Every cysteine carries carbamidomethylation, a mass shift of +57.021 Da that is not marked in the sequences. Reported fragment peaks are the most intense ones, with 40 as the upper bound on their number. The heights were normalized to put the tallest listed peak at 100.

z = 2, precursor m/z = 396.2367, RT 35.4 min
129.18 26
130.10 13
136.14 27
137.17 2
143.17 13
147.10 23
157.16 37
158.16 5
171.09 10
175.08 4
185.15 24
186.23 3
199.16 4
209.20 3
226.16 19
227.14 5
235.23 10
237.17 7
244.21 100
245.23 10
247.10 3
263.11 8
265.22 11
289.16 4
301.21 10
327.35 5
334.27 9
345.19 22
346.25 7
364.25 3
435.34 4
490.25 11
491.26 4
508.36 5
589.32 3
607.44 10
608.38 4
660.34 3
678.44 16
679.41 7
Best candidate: IAVYTPK [99%]
Modifications: none
Monoisotopic mass: 790.4589 Da
Precursor error: -0.1 ppm
Precursor neutral mass: 790.459 Da
Labelled peaks:
y2 244.21
a2 157.16
imm(Y) 136.14
y1-H2O 129.18
b2 185.15
y1 147.10
y3 345.19
y2-H2O 226.16
y6 678.44
y4-H2O 490.25
y5 607.44
y6+i 679.41
y4 508.36
y5+i 608.38
y5-H2O 589.32
y6-H2O 660.34

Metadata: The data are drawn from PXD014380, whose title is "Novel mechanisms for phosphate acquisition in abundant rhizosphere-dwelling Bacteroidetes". Source species: Flavobacterium sp. 316. The study asks how rhizosphere Flavobacterium acquire phosphorus. The model strain Flavobacterium johnsoniae DSM2064 was grown in triplicate cultures in minimal medium with replete or deplete phosphate, and proteins were analysed by label-free shotgun proteomics. Conditions of this sample: strain: DSM2064 (UW101); treatment: phosphate deplete; dose: 50 µM KH2PO4; medium: Minimal A medium with glucose. The protease used was trypsin. Measured on Orbitrap Fusion ETD. Fragment tolerance: 0.5 m/z.